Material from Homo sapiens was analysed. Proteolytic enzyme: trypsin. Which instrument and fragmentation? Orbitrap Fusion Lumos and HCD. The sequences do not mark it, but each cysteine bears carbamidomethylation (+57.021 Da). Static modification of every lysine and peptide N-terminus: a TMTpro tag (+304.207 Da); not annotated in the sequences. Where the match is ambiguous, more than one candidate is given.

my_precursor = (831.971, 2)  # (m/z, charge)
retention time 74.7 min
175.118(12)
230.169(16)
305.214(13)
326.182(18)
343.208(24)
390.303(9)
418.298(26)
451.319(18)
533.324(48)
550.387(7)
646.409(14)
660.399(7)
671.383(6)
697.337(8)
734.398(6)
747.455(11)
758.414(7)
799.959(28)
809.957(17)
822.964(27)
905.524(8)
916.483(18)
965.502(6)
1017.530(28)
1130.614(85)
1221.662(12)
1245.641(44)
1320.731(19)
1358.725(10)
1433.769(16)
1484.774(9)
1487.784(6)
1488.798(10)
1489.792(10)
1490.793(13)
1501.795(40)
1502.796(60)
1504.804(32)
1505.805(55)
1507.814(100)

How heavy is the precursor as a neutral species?
1661.927 Da, which is the difference m/z − 1.00728 multiplied by 2.

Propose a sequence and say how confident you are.
LDLTGTSGTAVPAR
Confidence: confident

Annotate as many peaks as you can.
mz,ion
1130.614,y(12)
533.324,b(2)
1245.641,y(13)
1017.530,y(11)
822.964,precursor-H2O++
418.298,b(1)
343.208,y(3)
1320.731,b(11)
916.483,y(10)
326.182,y(3)-NH3
646.409,b(3)
305.214,intact tag
175.118,y(1)
1221.662,b(10)
747.455,b(4)
390.303,a(1)
905.524,b(6)
758.414,y(8)
671.383,y(7)